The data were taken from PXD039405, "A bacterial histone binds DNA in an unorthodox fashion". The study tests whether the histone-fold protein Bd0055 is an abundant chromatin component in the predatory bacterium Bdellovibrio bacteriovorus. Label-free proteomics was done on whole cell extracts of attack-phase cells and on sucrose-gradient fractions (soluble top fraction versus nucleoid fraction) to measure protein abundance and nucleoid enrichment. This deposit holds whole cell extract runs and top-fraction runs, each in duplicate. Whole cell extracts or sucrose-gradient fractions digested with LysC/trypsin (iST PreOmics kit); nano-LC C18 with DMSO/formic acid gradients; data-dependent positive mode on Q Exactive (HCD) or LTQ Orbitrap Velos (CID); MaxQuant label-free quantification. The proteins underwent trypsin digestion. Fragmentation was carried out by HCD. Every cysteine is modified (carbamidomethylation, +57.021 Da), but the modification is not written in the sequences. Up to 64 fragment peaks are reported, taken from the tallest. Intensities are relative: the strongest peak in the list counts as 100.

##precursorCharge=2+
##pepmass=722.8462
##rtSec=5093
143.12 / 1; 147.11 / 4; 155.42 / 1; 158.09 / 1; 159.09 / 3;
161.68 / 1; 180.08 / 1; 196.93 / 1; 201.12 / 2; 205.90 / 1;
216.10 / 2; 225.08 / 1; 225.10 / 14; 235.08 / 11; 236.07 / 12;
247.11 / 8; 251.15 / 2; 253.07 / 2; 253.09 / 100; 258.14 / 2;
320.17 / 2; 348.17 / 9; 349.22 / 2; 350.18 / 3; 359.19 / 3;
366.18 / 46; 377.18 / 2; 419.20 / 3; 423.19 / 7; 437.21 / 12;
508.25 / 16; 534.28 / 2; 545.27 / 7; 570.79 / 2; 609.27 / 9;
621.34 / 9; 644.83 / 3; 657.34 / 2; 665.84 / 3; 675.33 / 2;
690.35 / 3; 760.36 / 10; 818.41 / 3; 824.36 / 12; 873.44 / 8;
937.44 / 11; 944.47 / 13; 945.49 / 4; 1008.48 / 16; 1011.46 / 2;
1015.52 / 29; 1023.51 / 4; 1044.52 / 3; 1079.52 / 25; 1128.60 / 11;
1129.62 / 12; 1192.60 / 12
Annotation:
147.11,y1 +K
423.19,y3 +M[+15.9949]E
609.27,y4 +W
824.36,y6 +SQ
937.44,y7 +L
1008.48,y8 +A
1079.52,y9 +A
1192.60,y10 +L
253.09,b2 +DH
366.18,b3 +L
437.21,b4 +A
508.25,b5 +A
621.34,b6 +L
258.14,y2-H2O
359.19,y3-CH4SO
545.27,y4-CH4SO
760.36,y6-CH4SO
873.44,y7-CH4SO
1015.52,y9-CH4SO
1128.60,y10-CH4SO
235.08,b2-H2O
348.17,b3-H2O
419.20,b4-H2O
690.35,b7-H2O
818.41,b8-H2O
225.10,a2
201.12,internal-LS
216.10,internal-SQ
251.15,internal-HL
159.09,Imm-W
1129.62,y10-CH4SO 13C
Likeliest peptide: DHLAALSQWM[+15.9949]EK
Chance of being right: 99%
PTMs: oxidation on M10; Theoretical neutral mass: 1443.6816 Da; Precursor mass error: -2.6 ppm; Bond coverage: 8 of 11; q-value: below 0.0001; Observed mass: 1443.678 Da; Order not shown by the fragments: D1-H2, S7-Q8, M10-E11